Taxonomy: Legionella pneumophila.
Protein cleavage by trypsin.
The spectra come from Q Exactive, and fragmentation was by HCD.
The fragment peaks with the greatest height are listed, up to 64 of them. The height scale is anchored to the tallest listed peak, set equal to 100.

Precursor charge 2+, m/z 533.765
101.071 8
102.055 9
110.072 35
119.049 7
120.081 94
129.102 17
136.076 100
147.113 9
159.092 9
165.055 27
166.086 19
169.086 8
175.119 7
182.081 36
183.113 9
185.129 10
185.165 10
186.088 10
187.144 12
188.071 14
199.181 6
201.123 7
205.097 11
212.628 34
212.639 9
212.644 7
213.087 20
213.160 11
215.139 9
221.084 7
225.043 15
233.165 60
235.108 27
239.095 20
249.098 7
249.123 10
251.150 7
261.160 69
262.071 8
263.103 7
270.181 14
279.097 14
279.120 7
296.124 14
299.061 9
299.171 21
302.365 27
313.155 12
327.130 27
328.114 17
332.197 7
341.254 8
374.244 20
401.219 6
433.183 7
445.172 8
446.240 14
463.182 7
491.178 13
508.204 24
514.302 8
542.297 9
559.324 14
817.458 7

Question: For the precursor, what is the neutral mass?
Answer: In daltons, 1065.515, from (m/z − 1.00728) × 2.

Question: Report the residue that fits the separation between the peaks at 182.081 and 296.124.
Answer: Measured gap 114.043 versus residue mass 114.043: a match to asparagine (N).

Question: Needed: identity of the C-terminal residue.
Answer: Tyrosine (Y)

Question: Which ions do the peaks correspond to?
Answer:
| m/z | ion |
|---|---|
| 120.08 | immonium F |
| 136.08 | immonium Y |
| 182.08 | y(1) |
| 185.13 | internal IA |
| 186.09 | internal AN |
| 213.09 | internal PD |
| 233.17 | a(2) |
| 261.16 | b(2) |
| 279.10 | y(2)-NH3 |
| 296.12 | y(2) |
| 299.17 | internal IAN |
| 327.13 | internal NPD |
| 332.20 | internal FIA |
| 374.24 | b(3) |
| 446.24 | internal FIAN |
| 491.18 | y(4)-NH3 |
| 508.20 | y(4) |
| 542.30 | b(5)-NH3 |
| 559.32 | b(5) |

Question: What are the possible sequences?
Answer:
1. IFIANPDNY (0.99)

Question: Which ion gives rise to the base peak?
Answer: m/z 136.076 is labelled immonium Y, which refers to the immonium ion of tyrosine.

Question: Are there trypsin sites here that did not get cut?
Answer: Missed cleavages: none.

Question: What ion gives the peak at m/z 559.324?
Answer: The identity of the m/z 559.324 peak is b(5): the first 5 residues (IFIAN), charge 1+.

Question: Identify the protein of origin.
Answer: Uncharacterized protein (I8Y58_001224, A0AAN6A1W0), residues 143 to 151; number of other genes with the same peptide: 3.